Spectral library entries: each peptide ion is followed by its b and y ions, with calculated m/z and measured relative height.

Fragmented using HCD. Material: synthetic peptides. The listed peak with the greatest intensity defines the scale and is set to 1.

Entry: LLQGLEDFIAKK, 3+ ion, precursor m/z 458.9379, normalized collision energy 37
147.113: 0.54 (y1)
227.175: 0.26 (b2)
230.168: 0.02 (y4^2)
275.208: 0.62 (y2)
303.702: 0.06 (y5^2)
346.245: 1.00 (y3)
355.234: 0.05 (b3)
361.216: 0.03 (y6^2)
412.255: 0.11 (b4)
425.737: 0.03 (y7^2)
459.329: 0.47 (y4)
482.279: 0.05 (y8^2)
510.790: 0.05 (y9^2)
525.340: 0.02 (b5)
574.819: 0.02 (y10^2)
606.397: 0.40 (y5)
631.361: 0.02 (y11^2)
721.424: 0.45 (y6)
850.467: 0.41 (y7)
963.551: 0.09 (y8)
1020.572: 0.26 (y9)
1148.631: 0.01 (y10)

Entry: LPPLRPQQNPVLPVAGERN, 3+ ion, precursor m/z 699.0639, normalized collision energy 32
133.061: 0.01 (y1)
211.144: 0.19 (b2)
289.162: 0.04 (y2)
289.195: 0.01 (b5^2)
308.197: 0.03 (b3)
323.169: 0.01 (y6^2)
371.696: 0.20 (y7^2)
421.281: 0.01 (b4)
428.238: 0.04 (y8^2)
465.780: 0.01 (b8^2)
475.226: 0.06 (y4)
522.801: 0.19 (b9^2)
526.298: 0.01 (y10^2)
546.263: 0.17 (y5)
571.327: 0.14 (b10^2)
577.382: 0.03 (b5)
620.862: 0.15 (b11^2)
645.331: 0.08 (y6)
677.404: 0.01 (b12^2)
742.384: 0.93 (y7)
759.905: 0.01 (y14^2)
802.493: 0.01 (b7)
837.955: 0.01 (y15^2)
855.468: 0.26 (y8)
894.497: 0.03 (y16^2)
930.552: 0.02 (b8)
943.024: 1.00 (y17^2)
954.537: 0.03 (y9)
991.550: 0.08 (y18^2)
1044.595: 0.09 (b9)
1051.589: 0.08 (y10)
1165.632: 0.01 (y11)
1240.716: 0.05 (b11)
1293.691: 0.01 (y12)
1353.800: 0.03 (b12)
1518.802: 0.01 (y14)

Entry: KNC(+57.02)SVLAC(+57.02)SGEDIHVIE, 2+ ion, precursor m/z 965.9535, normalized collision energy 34
148.060: 0.20 (y1)
243.145: 0.15 (b2)
261.145: 0.14 (y2)
403.176: 0.15 (b3)
490.208: 0.19 (b4)
497.272: 0.67 (y4)
589.276: 0.38 (b5)
702.360: 0.38 (b6)
773.397: 0.32 (b7)
786.351: 1.00 (b14^2)
835.885: 0.24 (b15^2)
911.447: 0.17 (y8)
1158.510: 0.15 (y10)
1229.547: 0.19 (y11)
1321.551: 0.71 (b12)
1342.631: 0.16 (y12)
1434.635: 0.45 (b13)

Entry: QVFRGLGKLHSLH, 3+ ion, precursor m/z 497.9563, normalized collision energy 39
156.077: 1.00 (y1)
228.134: 0.03 (b2)
247.130: 0.14 (y4^2)
269.161: 0.12 (y2)
294.666: 0.01 (b5^2)
303.672: 0.04 (y5^2)
356.193: 0.16 (y3)
367.719: 0.01 (y6^2)
375.203: 0.01 (b3)
481.283: 0.02 (y9^2)
493.252: 0.12 (y4)
500.309: 0.01 (b9^2)
568.838: 0.01 (b10^2)
588.325: 0.02 (b5)
606.336: 0.05 (y5)
612.354: 0.01 (b11^2)
632.867: 0.04 (y11^2)
701.409: 0.01 (b6)
758.431: 0.09 (b7)
791.452: 0.02 (y7)
886.526: 0.03 (b8)

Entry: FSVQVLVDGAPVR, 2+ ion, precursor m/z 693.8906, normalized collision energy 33
175.119: 0.16 (y1)
235.108: 0.19 (b2)
334.176: 0.09 (b3)
371.240: 0.15 (y3)
442.277: 0.06 (y4)
462.235: 0.22 (b4)
499.299: 0.61 (y5)
561.303: 0.09 (b5)
614.326: 0.46 (y6)
713.394: 0.59 (y7)
826.478: 1.00 (y8)
925.547: 0.54 (y9)
1053.605: 0.24 (y10)

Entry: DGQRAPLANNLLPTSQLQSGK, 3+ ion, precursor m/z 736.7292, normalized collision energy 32
147.113: 0.03 (y1)
173.056: 0.01 (b2)
204.134: 0.02 (y2)
291.166: 0.06 (y3)
301.114: 0.01 (b3)
313.156: 0.01 (b6^2)
369.698: 0.02 (b7^2)
405.217: 0.04 (b8^2)
419.225: 0.06 (y4)
424.727: 0.01 (y8^2)
457.215: 0.03 (b4)
462.238: 0.13 (b9^2)
473.254: 0.27 (y9^2)
519.260: 0.46 (b10^2)
528.253: 0.10 (b5)
529.796: 0.03 (y10^2)
532.309: 0.08 (y5)
575.802: 0.32 (b11^2)
625.305: 0.01 (b6)
632.344: 0.01 (b12^2)
660.367: 0.03 (y6)
731.394: 0.01 (b14^2)
738.389: 0.14 (b7)
747.400: 0.11 (y7)
809.426: 0.15 (b8)
848.447: 0.08 (y8)
923.469: 0.15 (b9)
945.500: 1.00 (y9)
1037.512: 0.25 (b10)
1058.584: 0.14 (y10)
1150.596: 0.12 (b11)
1171.668: 0.01 (y11)
1263.680: 0.11 (b12)